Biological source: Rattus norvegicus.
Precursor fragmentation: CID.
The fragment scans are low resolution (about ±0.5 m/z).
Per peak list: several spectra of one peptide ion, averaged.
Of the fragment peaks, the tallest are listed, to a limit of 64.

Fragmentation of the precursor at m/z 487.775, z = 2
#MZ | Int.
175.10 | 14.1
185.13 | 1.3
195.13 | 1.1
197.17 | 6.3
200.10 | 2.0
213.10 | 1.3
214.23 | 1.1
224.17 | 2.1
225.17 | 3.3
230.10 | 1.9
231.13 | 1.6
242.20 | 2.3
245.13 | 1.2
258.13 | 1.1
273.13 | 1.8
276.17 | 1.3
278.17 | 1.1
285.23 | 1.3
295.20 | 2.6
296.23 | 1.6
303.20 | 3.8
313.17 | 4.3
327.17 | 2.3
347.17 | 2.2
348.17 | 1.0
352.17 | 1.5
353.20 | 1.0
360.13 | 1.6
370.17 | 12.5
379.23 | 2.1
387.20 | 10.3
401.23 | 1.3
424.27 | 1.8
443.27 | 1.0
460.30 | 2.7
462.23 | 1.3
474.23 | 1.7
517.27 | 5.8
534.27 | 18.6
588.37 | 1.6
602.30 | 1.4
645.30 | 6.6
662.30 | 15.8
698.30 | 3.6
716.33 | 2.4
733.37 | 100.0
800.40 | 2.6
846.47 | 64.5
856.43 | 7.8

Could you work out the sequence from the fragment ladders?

Precursor (2+) at m/z 487.775: neutral mass 973.535 Da.

Here is the y series, read from the C-terminus and starting from water plus a proton (19.018):
y1 175.10: +156.08 = R
y3 387.20: +212.10 = a gap that may be D + P, or L/I + V (this step gives no order)
y4 534.27: +147.07 = F
y5 662.30: +128.03 = K/Q
y6 733.37: +71.07 = A
y7 846.47: +113.10 = L/I
Subtract the last y ion from the whole peptide (MH+): 128.07 = K/Q

b ions read from the N-terminal end; the starting point is a proton (1.007):
b2 242.20: +241.19 = a gap that may be K/Q + L/I (this step gives no order)
b3 313.17: +70.97 = A
b(n) 800.40: +487.23 = residues not identified by this step
Beyond the last b ion, up to the whole peptide (MH+, less water): 156.13 = R

Combined: (K/Q)LA(K/Q)F{212.10}R. These steps give only the mass of each gap. Mass does not tell L from I, so L stands for either.

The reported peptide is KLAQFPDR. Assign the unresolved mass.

PD accounts for the 212.10 gap (calc. 212.080).
Calculated mass 973.535 Da; observed 973.535 Da.

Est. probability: 99%
Annotation: y6 = 733.37, y7 = 846.47, y4 = 534.27, y5 = 662.30, y1 = 175.10, y3-NH3 = 370.17, y3 = 387.20, y5-NH3 = 645.30, y4-NH3 = 517.27, b3 = 313.17, b2-NH3 = 225.17, b7 = 800.40, b3-H2O = 295.20, y6-NH3 = 716.33, b2 = 242.20, b2-H2O = 224.17